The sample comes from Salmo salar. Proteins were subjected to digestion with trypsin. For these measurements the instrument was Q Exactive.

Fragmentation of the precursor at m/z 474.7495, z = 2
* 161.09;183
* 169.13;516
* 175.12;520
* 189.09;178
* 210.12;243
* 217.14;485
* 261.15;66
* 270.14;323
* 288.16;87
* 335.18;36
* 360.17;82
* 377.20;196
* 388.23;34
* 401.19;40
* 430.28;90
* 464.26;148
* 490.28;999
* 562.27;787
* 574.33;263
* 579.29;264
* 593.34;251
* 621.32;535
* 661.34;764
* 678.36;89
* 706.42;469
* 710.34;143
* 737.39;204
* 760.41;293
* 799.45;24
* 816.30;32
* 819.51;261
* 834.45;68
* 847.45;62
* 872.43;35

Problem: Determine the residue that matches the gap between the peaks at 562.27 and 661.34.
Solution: Taking the difference yields 99.07, in agreement with valine (V), residue mass 99.07.

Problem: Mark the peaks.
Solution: y1 +R = 175.12, y5 = 562.27, y6 +V = 661.34, y7 +V = 760.41, b2 +TS = 189.09, b3 +V = 288.16, y3-NH3 = 401.19, b3-H2O = 270.14, a2 = 161.09

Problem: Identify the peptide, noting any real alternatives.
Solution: TSVVSGWGR
P(correct): 99%

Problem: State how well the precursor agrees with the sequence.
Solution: m/z calculated: 474.7485. Resulting error: +2.1 ppm.

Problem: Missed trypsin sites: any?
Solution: It has none.

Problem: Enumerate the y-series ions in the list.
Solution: y1, y5, y6 and y7.